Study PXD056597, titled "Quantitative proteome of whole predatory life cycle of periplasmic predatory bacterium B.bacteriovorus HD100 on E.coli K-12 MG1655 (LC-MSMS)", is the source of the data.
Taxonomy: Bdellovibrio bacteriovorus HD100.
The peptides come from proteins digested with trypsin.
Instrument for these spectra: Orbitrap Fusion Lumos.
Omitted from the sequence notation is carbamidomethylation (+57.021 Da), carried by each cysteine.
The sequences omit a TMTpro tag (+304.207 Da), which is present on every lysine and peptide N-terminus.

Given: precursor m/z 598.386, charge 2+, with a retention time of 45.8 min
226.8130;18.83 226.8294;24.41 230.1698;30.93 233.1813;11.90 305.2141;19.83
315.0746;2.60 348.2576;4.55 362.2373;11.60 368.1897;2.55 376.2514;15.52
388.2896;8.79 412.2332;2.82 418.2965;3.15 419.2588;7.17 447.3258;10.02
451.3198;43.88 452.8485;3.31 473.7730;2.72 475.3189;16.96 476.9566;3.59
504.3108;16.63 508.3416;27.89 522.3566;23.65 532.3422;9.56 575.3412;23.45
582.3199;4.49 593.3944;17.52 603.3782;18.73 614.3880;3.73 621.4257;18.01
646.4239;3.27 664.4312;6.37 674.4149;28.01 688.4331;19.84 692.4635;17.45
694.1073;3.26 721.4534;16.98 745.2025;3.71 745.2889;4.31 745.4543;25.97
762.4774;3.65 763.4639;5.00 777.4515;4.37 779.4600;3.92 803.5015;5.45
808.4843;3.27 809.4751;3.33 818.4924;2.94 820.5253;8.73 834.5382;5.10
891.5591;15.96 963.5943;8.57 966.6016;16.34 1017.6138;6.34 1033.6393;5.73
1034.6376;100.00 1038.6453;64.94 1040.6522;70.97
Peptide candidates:
- GLGAAAK | very high
PTMs: only the fixed ones; Molecular formula: C41[13C]14H96N10[15N]4O14; Cleavages seen: 6 of 6; Measured neutral mass: 1194.757 Da
Peaks accounted for: 451.3198: y1, 674.4149: b5, 745.4543: b6, 522.3566: y2, 305.2141: whole tag, 603.3782: b4, 593.3944: y3, 721.4534: y5, 475.3189: b2, 362.2373: b1, 447.3258: a2, 532.3422: b3, 664.4312: y4, 834.5382: y6, 646.4239: y4-H2O